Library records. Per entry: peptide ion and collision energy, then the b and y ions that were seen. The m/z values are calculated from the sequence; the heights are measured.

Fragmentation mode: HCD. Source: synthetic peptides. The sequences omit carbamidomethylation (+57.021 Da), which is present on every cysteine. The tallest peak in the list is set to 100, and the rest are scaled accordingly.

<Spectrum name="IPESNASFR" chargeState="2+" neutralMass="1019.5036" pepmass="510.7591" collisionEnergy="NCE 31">
<masses>175.119 211.144 322.187 340.187 409.219 454.217 480.257 594.299 681.331 810.374 907.427</masses>
<heights>3 4 2 2 5 100 5 8 46 40 29</heights>
<ann>"y1" "b2" "y2" "b3" "y3" "y8++" "y4" "y5" "y6" "y7" "y8"</ann>
</Spectrum>

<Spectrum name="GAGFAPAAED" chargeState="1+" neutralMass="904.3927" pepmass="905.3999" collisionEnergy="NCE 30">
<masses>186.087 263.087 333.156 334.124 404.193 405.162 501.246 502.214 572.283 573.251 643.320 772.362</masses>
<heights>2 3 6 8 7 4 4 100 9 13 6 3</heights>
<ann>"b3" "y2" "b4" "y3" "b5" "y4" "b6" "y5" "b7" "y6" "b8" "b9"</ann>
</Spectrum>

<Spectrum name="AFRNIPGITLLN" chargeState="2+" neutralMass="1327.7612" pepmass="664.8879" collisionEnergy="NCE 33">
<masses>133.061 246.145 350.200 359.229 375.214 378.711 435.253 460.277 485.777 489.257 542.319 598.861 602.341 699.394 727.435 756.415 869.499 970.547 1083.631 1196.715</masses>
<heights>6 21 9 3 5 9 27 3 100 18 19 1 96 4 12 32 58 86 69 3</heights>
<ann>"y1" "y2" "b6++" "y3" "b3" "b7++" "b8++" "y4" "b9++" "b4" "b10++" "b11++" "b5" "b6" "y7" "b7" "b8" "b9" "b10" "b11"</ann>
</Spectrum>

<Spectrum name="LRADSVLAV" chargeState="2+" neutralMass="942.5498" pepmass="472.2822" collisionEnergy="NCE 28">
<masses>118.086 189.123 302.207 321.682 378.224 456.257 543.289 642.357 755.441 826.478</masses>
<heights>24 42 2 2 3 4 8 73 100 47</heights>
<ann>"y1" "y2" "y3" "b6++" "b7++" "b4" "b5" "b6" "b7" "b8"</ann>
</Spectrum>

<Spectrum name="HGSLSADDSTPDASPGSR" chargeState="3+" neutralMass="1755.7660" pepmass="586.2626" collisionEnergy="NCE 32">
<masses>175.119 195.088 208.616 282.120 319.172 334.654 392.167 393.691 395.204 416.225 435.683 444.215 482.236 503.257 553.273 574.294 668.300 689.321 783.327 786.374 870.359 887.422 971.406</masses>
<heights>2 6 3 4 2 2 2 64 9 27 2 4 11 17 15 45 16 31 22 100 11 3 10</heights>
<ann>"y1" "b2" "y4++" "b3" "y3" "b7++" "b8++" "y8++" "b4" "y4" "b9++" "y9++" "b5" "y5" "b6" "y6" "b7" "y7" "b8" "y8" "b9" "y9" "b10"</ann>
</Spectrum>

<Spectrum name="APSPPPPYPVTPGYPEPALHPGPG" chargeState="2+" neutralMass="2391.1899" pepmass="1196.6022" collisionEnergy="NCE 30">
<masses>169.097 173.092 230.114 256.129 327.166 353.182 450.235 464.225 547.287 577.309 745.399 793.404 807.404 923.462 971.495 971.989 1003.525 1020.515 1033.523 1069.041 1104.572 1112.557 1134.558 1191.579 1288.632 1389.680 1421.710 1585.801 1647.805 1748.864 1845.917 1928.979 1942.970</masses>
<heights>14 22 10 9 77 23 21 22 7 3 27 2 18 3 18 43 6 50 8 100 10 12 2 2 25 7 7 19 2 2 5 1 6</heights>
<ann>"b2" "y2" "y3" "b3" "y4" "b4" "b5" "y5" "b6" "y6" "y8" "y16++" "b8" "y18++" "y10" "y19++" "b10" "y20++" "b20++" "y21++" "b11" "y22++" "y11" "y12" "y13" "y14" "b14" "y16" "b16" "y17" "y18" "b19" "y19"</ann>
</Spectrum>